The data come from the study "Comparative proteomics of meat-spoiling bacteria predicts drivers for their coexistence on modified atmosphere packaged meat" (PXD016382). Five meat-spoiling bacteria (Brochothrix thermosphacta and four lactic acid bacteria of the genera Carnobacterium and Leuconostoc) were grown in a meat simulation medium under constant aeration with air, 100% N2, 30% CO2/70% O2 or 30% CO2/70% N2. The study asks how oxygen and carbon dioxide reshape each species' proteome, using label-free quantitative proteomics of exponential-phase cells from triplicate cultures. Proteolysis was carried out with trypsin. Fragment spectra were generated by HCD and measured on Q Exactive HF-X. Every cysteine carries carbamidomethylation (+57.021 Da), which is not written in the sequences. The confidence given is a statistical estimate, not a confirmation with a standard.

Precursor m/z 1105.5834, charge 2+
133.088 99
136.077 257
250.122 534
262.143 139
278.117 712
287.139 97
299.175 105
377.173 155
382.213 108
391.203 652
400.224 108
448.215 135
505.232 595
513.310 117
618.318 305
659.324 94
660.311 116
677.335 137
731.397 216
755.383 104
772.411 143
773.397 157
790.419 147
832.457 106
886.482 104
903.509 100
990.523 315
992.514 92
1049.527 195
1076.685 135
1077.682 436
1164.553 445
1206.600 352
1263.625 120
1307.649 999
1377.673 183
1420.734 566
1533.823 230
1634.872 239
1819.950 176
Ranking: {"NYIGQTLITTDGTTLLGADDK": "good", "NYLGQTLITTDGTTLLGADDK": "speculative"}
Modifications: none; Chemical formula: C95H156N24O36; Theoretical neutral mass: 2209.1114 Da; Mass error: +18.5 ppm; Bond coverage: 14 of 20; Residues the ladder does not order: N1-Y2, G4-Q5, T10-D11, G12-T13, G17-A18, D20-K21
Ions assigned for the leading candidate: Y immonium (136.077) | a2 (250.122) | y2 (262.143) | b2 (278.117) | internal GQT (287.139) | internal IGQ (299.175) | y3 (377.173) | b3 (391.203) | internal IGQT (400.224) | y5 (505.232) | y6 (618.318) | b6-18 (659.324) | b6-17 (660.311) | b6 (677.335) | y7 (731.397) | b7-18 (772.411) | b7-17 (773.397) | b7 (790.419) | y8 (832.457) | b8-17 (886.482) | b8 (903.509) | y10 (990.523) | y12 (1206.600) | y13 (1307.649) | y14 (1420.734) | y15 (1533.823) | y16 (1634.872) | y18 (1819.950)